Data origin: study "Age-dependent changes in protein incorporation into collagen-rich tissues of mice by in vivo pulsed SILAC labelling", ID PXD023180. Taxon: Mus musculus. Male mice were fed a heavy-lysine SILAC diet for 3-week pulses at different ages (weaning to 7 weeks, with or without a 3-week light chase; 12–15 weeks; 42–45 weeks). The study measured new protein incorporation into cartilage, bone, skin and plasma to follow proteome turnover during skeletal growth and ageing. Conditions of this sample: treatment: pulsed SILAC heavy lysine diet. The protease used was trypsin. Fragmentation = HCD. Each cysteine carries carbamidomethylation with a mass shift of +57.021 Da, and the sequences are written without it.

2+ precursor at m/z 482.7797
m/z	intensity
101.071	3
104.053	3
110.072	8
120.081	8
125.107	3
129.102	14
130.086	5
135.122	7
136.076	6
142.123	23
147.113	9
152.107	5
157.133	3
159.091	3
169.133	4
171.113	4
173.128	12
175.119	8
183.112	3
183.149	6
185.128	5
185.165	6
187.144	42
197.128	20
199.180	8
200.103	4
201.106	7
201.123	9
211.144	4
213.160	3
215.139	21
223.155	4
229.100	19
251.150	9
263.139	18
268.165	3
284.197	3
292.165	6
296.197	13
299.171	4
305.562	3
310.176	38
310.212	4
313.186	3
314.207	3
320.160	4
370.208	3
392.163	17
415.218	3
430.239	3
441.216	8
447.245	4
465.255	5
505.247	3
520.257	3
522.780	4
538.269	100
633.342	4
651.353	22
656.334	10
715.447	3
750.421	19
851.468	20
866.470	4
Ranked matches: {"ITVLPMYK": "secure, 99%"}
Modified residues: none
Formula: C46H77N9O11S
Mass error: -1.5 ppm
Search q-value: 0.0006
From protein: Collagen alpha-1(XII) chain (Col12a1, Q60847)
Protein positions: 1063-1070
Protein's organism: Mus musculus
Cleavage: one end was not made by the enzyme
Order not fixed by the main ion series: none
Identified fragments: {"M immonium": 104.05, "y1-H2O": 129.10, "y1-NH3": 130.09, "Y immonium": 136.08, "y1": 147.11, "int(TV-CO)": 173.13, "int(TV-H2O)": 183.11, "int(LP-CO)": 183.15, "int(VL-CO)": 185.17, "a2": 187.14, "b2-H2O": 197.13, "int(PM-CO)": 201.11, "int(TV)": 201.12, "int(LP)": 211.14, "int(VL)": 213.16, "b2": 215.14, "int(PM)": 229.10, "y2-H2O": 292.17, "b3-H2O": 296.20, "y2": 310.18, "int(VLP)": 310.21, "b3": 314.21, "int(PMY)": 392.16, "y3": 441.22, "int(LPMY)": 505.25, "y4-H2O": 520.26, "y4": 538.27, "y5": 651.35, "y6": 750.42, "y7": 851.47}